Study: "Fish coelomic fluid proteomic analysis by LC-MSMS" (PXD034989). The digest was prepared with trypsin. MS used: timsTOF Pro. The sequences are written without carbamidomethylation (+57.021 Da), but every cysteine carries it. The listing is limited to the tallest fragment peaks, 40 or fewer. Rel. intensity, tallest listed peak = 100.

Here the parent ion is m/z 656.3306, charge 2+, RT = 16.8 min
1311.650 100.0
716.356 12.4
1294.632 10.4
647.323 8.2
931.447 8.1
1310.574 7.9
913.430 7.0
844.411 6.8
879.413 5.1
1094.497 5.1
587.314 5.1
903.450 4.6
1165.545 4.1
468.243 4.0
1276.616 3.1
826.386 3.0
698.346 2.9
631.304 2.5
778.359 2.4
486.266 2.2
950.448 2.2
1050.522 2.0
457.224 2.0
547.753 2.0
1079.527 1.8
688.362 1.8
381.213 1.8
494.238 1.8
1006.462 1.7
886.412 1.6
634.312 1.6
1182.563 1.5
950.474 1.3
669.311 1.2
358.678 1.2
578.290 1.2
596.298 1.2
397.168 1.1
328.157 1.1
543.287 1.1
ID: RDTITEQSFSK (prob. 99%)
Modified residues: none | Share of listed intensity explained: 75% | Cleavages seen: 7 of 10 | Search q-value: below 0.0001 | Protein match: Sex hormone-binding globulin (shbg, A0A674EE94) | Protein positions: 295-305 | Neutral mass: 1310.647 Da
Peaks accounted for: {"381.213": "y3 +FSK", "468.243": "y4 +S", "596.298": "y5 +Q", "826.386": "y7 +TE", "578.290": "y10^2 +DTI", "486.266": "b4", "587.314": "b5 +T", "716.356": "b6 +E", "358.678": "b6^2", "844.411": "b7 +Q", "931.447": "b8 +S", "1165.545": "b10 +FS", "698.346": "b6-H2O", "913.430": "b8-H2O", "457.224": "b8-H2O^2", "688.362": "a6", "903.450": "a8", "647.323": "prec-H2O^2", "1311.650": "prec"}